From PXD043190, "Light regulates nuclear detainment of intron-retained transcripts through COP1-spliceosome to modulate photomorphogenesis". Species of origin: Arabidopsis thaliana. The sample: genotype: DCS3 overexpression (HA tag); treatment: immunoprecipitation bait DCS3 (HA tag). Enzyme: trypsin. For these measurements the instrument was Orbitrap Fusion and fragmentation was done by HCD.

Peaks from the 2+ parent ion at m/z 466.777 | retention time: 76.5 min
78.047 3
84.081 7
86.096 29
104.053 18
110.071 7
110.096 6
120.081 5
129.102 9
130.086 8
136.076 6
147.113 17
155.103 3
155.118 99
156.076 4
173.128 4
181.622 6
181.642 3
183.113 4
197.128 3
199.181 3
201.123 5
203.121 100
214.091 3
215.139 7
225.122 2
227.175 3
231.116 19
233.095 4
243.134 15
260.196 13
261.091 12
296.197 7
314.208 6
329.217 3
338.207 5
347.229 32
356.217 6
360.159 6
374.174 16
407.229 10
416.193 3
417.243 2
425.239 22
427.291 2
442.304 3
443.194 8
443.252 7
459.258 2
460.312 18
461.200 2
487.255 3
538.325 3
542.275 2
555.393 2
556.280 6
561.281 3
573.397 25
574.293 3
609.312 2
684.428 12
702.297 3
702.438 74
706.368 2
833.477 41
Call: VMELLSIK
Conf.: 99%
Modified residues: none
Molecular formula: C42H77N9O12S
Calculated monoisotopic mass: 931.5412 Da
Explained intensity: 71%
Bond coverage: 7 of 7
Order not shown by the fragments: none
Fragment matches: y1 at 147.113, y2 at 260.196, y3 at 347.229, y4 at 460.312, y5 at 573.397, y6 at 702.438, y7 at 833.477, y7^2 at 417.243, b2 at 231.116, b3 at 360.159, y1-H2O at 129.102, y1-NH3 at 130.086, y3-H2O at 329.217, y4-H2O at 442.304, y6-H2O at 684.428, a2 at 203.121, internal-LS-CO at 173.128, internal-LS-H2O at 183.113, internal-LL-CO at 199.181, internal-LS at 201.123, internal-EL-CO at 215.139, internal-EL-H2O at 225.122, internal-LL at 227.175, internal-ME-CO at 233.095, internal-EL at 243.134, internal-ME at 261.091, internal-LLS-H2O at 296.197, internal-LLS at 314.208, internal-ELL-H2O at 338.207, internal-ELL at 356.217, internal-MEL at 374.174, internal-LLSI at 427.291, internal-ELLS at 443.252, internal-MELL at 487.255, immonium K-NH3 at 84.081, immonium L/I at 86.096, immonium M at 104.053